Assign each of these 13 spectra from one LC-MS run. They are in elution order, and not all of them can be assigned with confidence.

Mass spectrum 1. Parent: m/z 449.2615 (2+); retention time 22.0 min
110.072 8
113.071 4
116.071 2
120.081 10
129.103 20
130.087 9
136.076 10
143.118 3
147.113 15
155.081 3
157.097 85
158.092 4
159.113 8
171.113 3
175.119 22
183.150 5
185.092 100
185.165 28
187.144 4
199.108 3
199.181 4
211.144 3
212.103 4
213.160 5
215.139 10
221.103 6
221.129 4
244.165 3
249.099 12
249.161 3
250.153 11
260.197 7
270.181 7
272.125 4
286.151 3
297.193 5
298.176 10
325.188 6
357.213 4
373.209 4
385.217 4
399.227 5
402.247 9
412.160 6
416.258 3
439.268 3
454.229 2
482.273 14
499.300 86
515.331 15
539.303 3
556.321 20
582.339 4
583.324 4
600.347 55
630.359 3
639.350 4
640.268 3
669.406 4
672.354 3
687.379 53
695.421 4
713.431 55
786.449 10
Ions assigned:
- 143.12: internal GL-CO
- 155.08: internal PG
- 157.10: a2
- 158.09: y1-NH3
- 171.11: internal GL
- 175.12: y1
- 185.09: b2
- 187.14: internal IT-CO
- 199.11: internal TP
- 212.10: internal PGG
- 215.14: internal IT
- 250.15: y5(2+)
- 270.18: a3
- 298.18: b3
- 325.19: internal PGGL
- 385.22: y4-NH3
- 399.23: b4
- 402.25: y4
- 482.27: y5-NH3
- 499.30: y5
- 582.34: y6-H2O
- 583.32: y6-NH3
- 600.35: y6
- 695.42: y7-H2O
- 713.43: y7
Suggested sequence: [+26.0157]-SAITPGGLR
Confidence: favoured, 80%
Lower-ranked matches: nothing close

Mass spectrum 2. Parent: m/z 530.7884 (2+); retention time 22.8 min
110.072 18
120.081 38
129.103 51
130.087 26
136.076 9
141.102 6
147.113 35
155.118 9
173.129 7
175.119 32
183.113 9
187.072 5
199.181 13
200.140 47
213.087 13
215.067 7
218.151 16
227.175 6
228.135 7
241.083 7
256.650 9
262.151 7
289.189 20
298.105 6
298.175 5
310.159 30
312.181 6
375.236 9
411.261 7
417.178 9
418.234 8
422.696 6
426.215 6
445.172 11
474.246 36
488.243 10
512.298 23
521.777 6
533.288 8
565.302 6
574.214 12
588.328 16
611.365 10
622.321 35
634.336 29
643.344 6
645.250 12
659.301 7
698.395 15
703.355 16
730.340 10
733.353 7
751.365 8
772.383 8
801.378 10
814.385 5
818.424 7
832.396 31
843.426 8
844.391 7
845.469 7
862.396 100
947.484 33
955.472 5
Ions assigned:
- 120.08: imm F
- 129.10: y1-H2O
- 130.09: y1-NH3
- 147.11: y1
- 199.18: a2
- 200.14: y2-H2O
- 218.15: y2
- 227.18: b2
- 289.19: y3
- 417.18: internal T[-18.0106]EGF
- 418.23: y4
- 474.25: y9(2+)
- 521.78: precursor-H2O(2+)
- 565.30: y5
- 622.32: y6
- 643.34: b6
- 733.35: y7-H2O
- 751.37: y7
- 772.38: b7
- 843.43: b8
- 947.48: y9
Suggested sequence: IIT[-18.0106]EGFEAAK
Confidence: probable, 85%
Lower-ranked matches: nothing close

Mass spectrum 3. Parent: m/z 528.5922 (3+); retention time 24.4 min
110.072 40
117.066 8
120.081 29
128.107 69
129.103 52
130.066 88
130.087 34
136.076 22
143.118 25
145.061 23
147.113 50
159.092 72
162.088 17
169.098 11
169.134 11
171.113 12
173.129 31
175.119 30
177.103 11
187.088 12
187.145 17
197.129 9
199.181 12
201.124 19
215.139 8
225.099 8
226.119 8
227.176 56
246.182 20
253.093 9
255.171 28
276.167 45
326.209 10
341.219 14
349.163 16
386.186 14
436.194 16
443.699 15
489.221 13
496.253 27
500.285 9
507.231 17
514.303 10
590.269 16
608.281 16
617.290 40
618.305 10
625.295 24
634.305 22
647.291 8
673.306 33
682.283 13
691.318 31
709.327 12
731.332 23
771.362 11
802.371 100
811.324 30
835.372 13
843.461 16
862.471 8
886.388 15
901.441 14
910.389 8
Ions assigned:
- 136.08: imm Y
- 173.13: a2
- 175.12: y1
- 201.12: b2
- 496.25: y4
- 617.29: y11-H2O(2+)
- 625.30: y5
Suggested sequence: TVMVQEGNVESAYR at M+1
Confidence: uncertain, 55%
Lower-ranked matches: nothing close

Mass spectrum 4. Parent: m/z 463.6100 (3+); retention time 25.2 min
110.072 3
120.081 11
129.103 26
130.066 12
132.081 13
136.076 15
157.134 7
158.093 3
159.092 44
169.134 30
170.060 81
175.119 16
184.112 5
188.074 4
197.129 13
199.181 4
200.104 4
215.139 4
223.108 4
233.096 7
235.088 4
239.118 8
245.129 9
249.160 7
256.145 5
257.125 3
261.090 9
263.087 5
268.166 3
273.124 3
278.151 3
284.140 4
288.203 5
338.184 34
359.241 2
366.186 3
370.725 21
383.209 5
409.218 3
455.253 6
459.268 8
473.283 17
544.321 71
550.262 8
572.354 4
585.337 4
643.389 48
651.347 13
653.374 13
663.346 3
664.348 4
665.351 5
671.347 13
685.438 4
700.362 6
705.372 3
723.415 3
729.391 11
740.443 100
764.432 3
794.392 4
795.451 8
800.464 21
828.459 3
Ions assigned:
- 120.08: imm F
- 157.13: a2
- 158.09: y1-NH3
- 175.12: y1
- 288.20: y2
- 800.46: y7
Suggested sequence: LAQFKPSSQILR at M+1
Confidence: outside chance, 35%
Lower-ranked matches: nothing close

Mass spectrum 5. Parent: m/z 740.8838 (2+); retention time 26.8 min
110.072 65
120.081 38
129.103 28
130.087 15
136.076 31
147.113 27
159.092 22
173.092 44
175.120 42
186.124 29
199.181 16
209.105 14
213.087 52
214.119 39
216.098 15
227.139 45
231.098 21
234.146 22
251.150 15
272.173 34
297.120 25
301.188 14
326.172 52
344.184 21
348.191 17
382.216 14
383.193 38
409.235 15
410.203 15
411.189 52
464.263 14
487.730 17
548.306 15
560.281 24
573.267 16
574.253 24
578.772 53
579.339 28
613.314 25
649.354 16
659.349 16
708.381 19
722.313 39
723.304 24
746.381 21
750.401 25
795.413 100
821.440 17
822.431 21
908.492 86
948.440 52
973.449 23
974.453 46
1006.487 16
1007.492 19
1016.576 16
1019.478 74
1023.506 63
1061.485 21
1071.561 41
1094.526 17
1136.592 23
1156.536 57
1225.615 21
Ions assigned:
- 110.07: imm H
- 136.08: imm Y
- 175.12: y1
- 272.17: y2
- 297.12: b3
- 409.24: y3
- 410.20: b4
- 573.27: b5
- 579.34: y5
- 708.38: y6
- 795.41: y7
- 908.49: y8
- 1071.56: y9
Suggested sequence: QAD[-18.0106]LYISEGLHPR
Confidence: probable, 85%
Lower-ranked matches: nothing close

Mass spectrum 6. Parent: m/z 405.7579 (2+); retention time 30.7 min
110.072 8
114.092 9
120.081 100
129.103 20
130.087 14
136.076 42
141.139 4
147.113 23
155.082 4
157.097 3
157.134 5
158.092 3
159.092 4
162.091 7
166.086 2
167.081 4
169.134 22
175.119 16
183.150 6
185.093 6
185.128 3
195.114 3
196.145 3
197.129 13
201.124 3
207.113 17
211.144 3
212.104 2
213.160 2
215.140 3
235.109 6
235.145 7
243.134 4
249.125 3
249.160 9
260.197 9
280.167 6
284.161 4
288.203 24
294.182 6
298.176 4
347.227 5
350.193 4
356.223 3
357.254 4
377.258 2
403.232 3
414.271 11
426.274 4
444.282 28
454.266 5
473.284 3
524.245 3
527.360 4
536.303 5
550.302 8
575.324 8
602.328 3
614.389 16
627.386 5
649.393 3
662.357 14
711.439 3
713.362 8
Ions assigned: no assignments
Suggested sequence: no reliable match

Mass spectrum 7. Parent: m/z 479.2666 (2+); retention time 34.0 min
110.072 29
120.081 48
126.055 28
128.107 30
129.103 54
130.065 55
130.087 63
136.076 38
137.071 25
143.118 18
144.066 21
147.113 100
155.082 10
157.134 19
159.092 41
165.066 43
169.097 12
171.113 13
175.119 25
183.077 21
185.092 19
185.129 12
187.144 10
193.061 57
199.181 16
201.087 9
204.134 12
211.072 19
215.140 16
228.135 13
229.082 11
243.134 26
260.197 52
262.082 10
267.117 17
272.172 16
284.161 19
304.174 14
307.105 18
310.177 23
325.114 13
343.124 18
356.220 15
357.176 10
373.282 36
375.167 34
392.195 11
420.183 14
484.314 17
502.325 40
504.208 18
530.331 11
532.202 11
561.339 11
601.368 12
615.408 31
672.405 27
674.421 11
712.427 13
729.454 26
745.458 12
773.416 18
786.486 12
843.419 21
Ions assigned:
- 129.10: y1-H2O
- 130.09: y1-NH3
- 144.07: a1
- 147.11: y1
- 201.09: a2
- 211.07: b2-H2O
- 229.08: b2
- 260.20: y2
- 325.11: b3-H2O
- 343.12: b3
- 356.22: y6-H2O(2+)
- 357.18: internal NLE
- 373.28: y3
- 484.31: y4-H2O
- 502.33: y4
- 615.41: y5
- 712.43: y6-NH3
- 729.45: y6
Suggested sequence: [+42.0106]-EGNLELLK
Confidence: probable, 85%
Lower-ranked matches: nothing close

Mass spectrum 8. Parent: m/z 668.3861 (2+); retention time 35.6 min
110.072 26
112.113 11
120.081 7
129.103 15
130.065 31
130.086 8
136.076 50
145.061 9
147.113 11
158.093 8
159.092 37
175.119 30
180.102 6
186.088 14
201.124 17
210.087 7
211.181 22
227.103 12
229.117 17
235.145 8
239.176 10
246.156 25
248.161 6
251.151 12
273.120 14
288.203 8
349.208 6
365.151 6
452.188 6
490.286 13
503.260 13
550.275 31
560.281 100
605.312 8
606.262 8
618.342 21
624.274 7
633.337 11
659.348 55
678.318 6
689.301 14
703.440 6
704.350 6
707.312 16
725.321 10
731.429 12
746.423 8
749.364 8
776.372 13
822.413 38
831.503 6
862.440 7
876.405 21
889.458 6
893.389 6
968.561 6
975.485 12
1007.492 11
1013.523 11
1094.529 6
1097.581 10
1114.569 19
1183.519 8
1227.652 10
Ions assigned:
- 110.07: imm H
- 129.10: y1-H2O
- 130.09: y1-NH3
- 147.11: y1
- 211.18: a2
- 239.18: b2
- 248.16: y2
- 349.21: y3
- 633.34: b5
- 703.44: y6
- 746.42: b6
- 831.50: y7
- 968.56: y8
- 1097.58: y9
Suggested sequence: [+26.0157]-VLEHQLLQTTK
Confidence: outside chance, 35%
Lower-ranked matches: nothing close

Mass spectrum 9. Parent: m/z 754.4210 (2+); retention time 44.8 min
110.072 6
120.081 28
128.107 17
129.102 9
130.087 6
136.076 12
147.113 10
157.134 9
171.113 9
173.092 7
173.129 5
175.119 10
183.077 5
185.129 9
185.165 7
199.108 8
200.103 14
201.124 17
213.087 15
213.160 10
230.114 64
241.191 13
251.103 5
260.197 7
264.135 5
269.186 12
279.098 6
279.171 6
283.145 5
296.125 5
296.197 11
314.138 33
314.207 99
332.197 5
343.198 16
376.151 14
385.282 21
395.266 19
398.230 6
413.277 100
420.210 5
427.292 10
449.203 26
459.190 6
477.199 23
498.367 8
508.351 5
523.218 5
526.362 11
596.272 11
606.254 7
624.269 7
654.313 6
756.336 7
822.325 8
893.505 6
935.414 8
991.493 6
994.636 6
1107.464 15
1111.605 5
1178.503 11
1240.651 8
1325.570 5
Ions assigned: no assignments
Suggested sequence: no confident match

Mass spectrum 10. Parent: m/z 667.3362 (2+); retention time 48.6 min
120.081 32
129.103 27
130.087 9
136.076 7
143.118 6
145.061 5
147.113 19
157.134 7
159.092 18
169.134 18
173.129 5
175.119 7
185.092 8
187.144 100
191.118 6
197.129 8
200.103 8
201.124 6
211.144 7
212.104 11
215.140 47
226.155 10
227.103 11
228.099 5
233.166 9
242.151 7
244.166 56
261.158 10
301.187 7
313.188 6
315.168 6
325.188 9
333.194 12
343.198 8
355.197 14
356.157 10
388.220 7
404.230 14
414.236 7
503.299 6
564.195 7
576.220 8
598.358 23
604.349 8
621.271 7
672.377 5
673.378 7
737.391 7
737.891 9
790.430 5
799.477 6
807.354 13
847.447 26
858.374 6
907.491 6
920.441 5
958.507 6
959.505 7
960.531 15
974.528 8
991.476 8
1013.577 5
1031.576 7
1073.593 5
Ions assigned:
- 129.10: y1-H2O
- 130.09: y1-NH3
- 147.11: y1
- 159.09: imm W
- 187.14: a2
- 197.13: b2-H2O
- 200.10: internal QA
- 215.14: b2
- 226.16: y2-H2O
- 242.15: internal LQ
- 244.17: y2
- 313.19: internal LQA
- 325.19: b3-H2O
- 343.20: b3
- 414.24: b4
- 564.20: internal WMMD
- 621.27: y5
- 807.35: y6
- 920.44: y7
- 991.48: y8
Suggested sequence: TLQAIWMMDPK
Confidence: secure, 99%
Lower-ranked matches: nothing close

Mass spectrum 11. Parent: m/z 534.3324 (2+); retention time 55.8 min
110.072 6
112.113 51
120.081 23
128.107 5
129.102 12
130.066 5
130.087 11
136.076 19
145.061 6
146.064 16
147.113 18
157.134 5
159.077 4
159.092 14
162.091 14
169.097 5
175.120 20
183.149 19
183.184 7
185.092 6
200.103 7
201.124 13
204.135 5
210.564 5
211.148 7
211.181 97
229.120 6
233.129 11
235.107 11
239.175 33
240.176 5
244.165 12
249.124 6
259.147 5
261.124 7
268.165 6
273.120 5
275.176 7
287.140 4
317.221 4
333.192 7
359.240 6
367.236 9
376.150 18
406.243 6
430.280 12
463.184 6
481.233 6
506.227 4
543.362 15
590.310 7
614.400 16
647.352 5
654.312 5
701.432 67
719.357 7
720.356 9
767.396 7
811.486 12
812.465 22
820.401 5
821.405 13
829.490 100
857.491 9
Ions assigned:
- 159.08: internal SA
- 175.12: y1
- 211.18: a2
- 239.18: b2
- 359.24: y3
- 367.24: b3
- 406.24: y8-H2O(2+)
- 430.28: y4
- 543.36: y5
- 614.40: y6
- 701.43: y7
- 811.49: y8-H2O
- 812.47: y8-NH3
- 829.49: y8
Suggested sequence: [+26.0157]-VLQSALAAIR
Confidence: favoured, 75%
Lower-ranked matches: nothing close

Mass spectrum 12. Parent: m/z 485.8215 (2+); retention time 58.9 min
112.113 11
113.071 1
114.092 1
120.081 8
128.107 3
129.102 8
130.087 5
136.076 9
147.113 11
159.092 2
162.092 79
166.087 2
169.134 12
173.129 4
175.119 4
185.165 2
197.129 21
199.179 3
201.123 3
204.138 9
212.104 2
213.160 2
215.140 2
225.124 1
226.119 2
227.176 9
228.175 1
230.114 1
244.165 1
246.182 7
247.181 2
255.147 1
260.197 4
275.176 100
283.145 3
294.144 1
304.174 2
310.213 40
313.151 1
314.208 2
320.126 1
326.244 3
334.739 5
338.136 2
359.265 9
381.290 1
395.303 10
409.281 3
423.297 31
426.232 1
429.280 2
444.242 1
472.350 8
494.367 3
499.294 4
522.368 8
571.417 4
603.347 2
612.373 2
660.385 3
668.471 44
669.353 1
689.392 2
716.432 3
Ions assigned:
- 112.11: a1
- 129.10: y1-H2O
- 130.09: y1-NH3
- 136.08: imm Y
- 147.11: y1
- 169.13: internal PV-CO
- 185.17: internal VL-CO
- 197.13: internal PV
- 199.18: internal LL-CO
- 213.16: internal VL
- 227.18: internal LL
- 246.18: y2
- 275.18: a2
- 310.21: internal PVL
- 326.24: internal VLL
- 334.74: y6(2+)
- 359.27: y3
- 423.30: internal PVLL
- 472.35: y4
- 499.29: b4
- 522.37: internal PVLLV
- 571.42: y5
- 612.37: b5
- 668.47: y6
Suggested sequence: [+26.0157]-LYPVLLVK
Confidence: probable, 85%
Lower-ranked matches: nothing close

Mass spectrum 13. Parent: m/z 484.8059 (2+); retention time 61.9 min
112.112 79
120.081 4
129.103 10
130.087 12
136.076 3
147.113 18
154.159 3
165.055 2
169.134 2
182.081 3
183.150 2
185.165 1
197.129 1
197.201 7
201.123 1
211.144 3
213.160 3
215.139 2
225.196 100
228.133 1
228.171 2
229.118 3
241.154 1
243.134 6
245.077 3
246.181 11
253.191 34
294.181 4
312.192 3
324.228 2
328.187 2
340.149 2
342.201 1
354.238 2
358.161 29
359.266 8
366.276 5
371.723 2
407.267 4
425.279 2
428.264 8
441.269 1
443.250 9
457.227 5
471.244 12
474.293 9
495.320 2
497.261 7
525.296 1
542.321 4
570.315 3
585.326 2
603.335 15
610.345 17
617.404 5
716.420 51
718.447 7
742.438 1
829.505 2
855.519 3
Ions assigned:
- 112.11: a1
- 129.10: y1-H2O
- 130.09: y1-NH3
- 147.11: y1
- 185.17: internal LV-CO
- 201.12: internal DL-CO
- 213.16: internal LV
- 215.14: internal LE-CO
- 225.20: a2
- 228.17: y2-H2O
- 229.12: internal DL
- 243.13: internal LE
- 245.08: internal ED
- 246.18: y2
- 253.19: b2
- 328.19: internal DLV
- 340.15: internal LED-H2O
- 358.16: internal LED
- 359.27: y3
- 366.28: b3
- 457.23: internal EDLV
- 471.24: internal LLED
- 474.29: y4
- 495.32: b4
- 585.33: y5-H2O
- 603.34: y5
- 610.35: b5
- 716.42: y6
- 829.51: y7
Suggested sequence: [+26.0157]-LLLEDLVK
Confidence: probable, 85%
Lower-ranked matches: nothing close

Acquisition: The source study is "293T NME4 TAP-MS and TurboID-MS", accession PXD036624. Material from Homo sapiens was analysed. Protease for the digest: trypsin. Instrument: Q Exactive HF, HCD.